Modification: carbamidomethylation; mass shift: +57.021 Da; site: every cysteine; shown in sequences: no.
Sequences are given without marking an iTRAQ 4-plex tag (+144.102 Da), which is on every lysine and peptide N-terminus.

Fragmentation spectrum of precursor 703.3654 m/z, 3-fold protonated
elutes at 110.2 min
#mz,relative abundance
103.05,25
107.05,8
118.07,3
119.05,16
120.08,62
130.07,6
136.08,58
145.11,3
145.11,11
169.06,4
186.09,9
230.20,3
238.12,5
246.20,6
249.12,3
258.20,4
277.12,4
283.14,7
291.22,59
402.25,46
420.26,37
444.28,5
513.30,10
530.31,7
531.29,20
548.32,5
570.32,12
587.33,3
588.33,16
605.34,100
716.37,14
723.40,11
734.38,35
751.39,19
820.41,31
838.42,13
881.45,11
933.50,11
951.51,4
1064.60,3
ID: LWSGYSLLYFEGQEK 99%
Modified residues: only the fixed ones
Intensity explained: 85%
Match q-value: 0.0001
Precursor neutral mass: 2107.074 Da
Residues whose order the peaks leave open: S3-G4
Assigned peaks:
m/z 120.08: imm. F
m/z 136.08: imm. Y
m/z 230.20: a1
m/z 249.12: internal FE-CO
m/z 258.20: b1
m/z 277.12: internal FE
m/z 291.22: y1
m/z 402.25: y2-H2O
m/z 420.26: y2
m/z 444.28: b2
m/z 513.30: b3-H2O
m/z 530.31: y3-H2O
m/z 531.29: y3-NH3
m/z 548.32: y3
m/z 570.32: b4-H2O
m/z 587.33: y4-H2O
m/z 588.33: b4
m/z 605.34: y4
m/z 716.37: y5-H2O
m/z 723.40: a5
m/z 734.38: y5
m/z 751.39: b5
m/z 820.41: b6-H2O
m/z 838.42: b6
m/z 881.45: y6
m/z 933.50: b7-H2O
m/z 951.51: b7
m/z 1064.60: b8

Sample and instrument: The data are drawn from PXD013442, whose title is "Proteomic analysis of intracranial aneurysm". The sample originates from Homo sapiens. Sample details: material: brain vessel tissue; groups in itraq mix: control and three intracranial aneurysm subgroups (pooled). The peptides result from digestion with trypsin. The instrument in this experiment was LTQ Orbitrap; ions were fragmented by HCD.